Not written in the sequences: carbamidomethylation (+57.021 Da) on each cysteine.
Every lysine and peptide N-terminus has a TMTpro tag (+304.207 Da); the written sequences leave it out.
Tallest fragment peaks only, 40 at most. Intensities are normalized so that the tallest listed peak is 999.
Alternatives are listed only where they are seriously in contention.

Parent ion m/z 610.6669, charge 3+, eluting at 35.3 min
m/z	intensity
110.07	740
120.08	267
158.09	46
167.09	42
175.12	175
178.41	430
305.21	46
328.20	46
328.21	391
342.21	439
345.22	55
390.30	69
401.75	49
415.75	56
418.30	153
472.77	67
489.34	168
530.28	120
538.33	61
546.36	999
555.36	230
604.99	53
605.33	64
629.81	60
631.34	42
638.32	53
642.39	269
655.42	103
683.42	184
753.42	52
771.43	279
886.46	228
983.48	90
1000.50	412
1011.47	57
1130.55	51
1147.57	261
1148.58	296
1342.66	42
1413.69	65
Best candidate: IAGHFNDESPLGLR (confidence 99%)
Modifications: only the fixed ones
Molecular formula: C75[13C]7H129N21[15N]2O24
Observed mass: 1828.979 Da
Peptide ends: one end was not made by the enzyme
Peak identities: 110.07 [Imm-H], 120.08 [Imm-F], 158.09 [y(1)-NH3], 175.12 [y(1)], 305.21 [tag ion], 328.20 [y(3)-NH3], 342.21 [b(4)++], 345.22 [y(3)], 390.30 [a(1)], 415.75 [b(5)++], 418.30 [b(1)], 472.77 [b(6)++], 489.34 [b(2)], 530.28 [b(7)++], 538.33 [y(5)-NH3], 546.36 [b(3)], 555.36 [y(5)], 604.99 [precursor-NH3+++], 605.33 [precursor-NH3+++ iso1], 638.32 [b(9)++], 642.39 [y(6)], 655.42 [a(4)], 683.42 [b(4)], 753.42 [y(7)-H2O], 771.43 [y(7)], 886.46 [y(8)], 983.48 [y(9)-NH3], 1000.50 [y(9)], 1130.55 [y(10)-NH3], 1147.57 [y(10)], 1148.58 [y(10) iso1]

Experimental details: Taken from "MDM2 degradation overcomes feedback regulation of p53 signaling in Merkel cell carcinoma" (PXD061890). The origin of the sample is Homo sapiens. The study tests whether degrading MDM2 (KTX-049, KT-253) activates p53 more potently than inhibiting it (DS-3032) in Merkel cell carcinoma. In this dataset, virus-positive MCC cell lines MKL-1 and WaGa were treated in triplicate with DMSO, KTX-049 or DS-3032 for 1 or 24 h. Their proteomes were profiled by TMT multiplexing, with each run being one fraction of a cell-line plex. Proteins were proteolysed with trypsin. Measured on Orbitrap Fusion Lumos (HCD).